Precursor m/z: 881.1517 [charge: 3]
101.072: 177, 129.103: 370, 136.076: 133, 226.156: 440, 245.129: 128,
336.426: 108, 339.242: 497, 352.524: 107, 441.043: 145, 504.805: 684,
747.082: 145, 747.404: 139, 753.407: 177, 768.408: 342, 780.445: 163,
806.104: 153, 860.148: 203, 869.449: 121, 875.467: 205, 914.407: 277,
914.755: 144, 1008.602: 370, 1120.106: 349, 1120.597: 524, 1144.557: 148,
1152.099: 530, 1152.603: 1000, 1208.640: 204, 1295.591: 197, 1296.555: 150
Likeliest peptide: PKIPFGPTYKEM[Oxidation]LDPGRIAPEIR
Est. probability: 0.60
Precursor neutral mass: 2640.433 Da
Fragment matches: [(1008.602, "y9"), (504.805, "y9^2"), (1152.099, "y20^2"), (768.408, "y20^3"), (1208.640, "y21^2"), (806.104, "y21^3"), (226.156, "b2"), (339.242, "b3"), (1120.106, "y20-64^2"), (875.467, "parent-17^3"), (136.076, "imm(Y)"), (1152.603, "y20^2+i")]

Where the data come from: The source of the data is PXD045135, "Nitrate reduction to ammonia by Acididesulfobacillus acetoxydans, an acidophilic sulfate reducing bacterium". The material is from Acididesulfobacillus acetoxydans. Cells sonicated, proteins reduced, alkylated, captured by protein aggregation capture, trypsin digested, C8 cleanup; nanoLC EASY-nLC1000 C18 50 min gradient, Orbitrap Exploris 480 DDA, MaxQuant LFQ. Sample details: strain: DSM 29876; material: cells; medium: anoxic basal medium with glycerol and yeast extract; time: mid-exponential phase; treatment: sulfate as electron acceptor (20 mM sulfate). Peptides were generated by digestion with trypsin. Spectra were recorded on Orbitrap Exploris 480 using HCD fragmentation.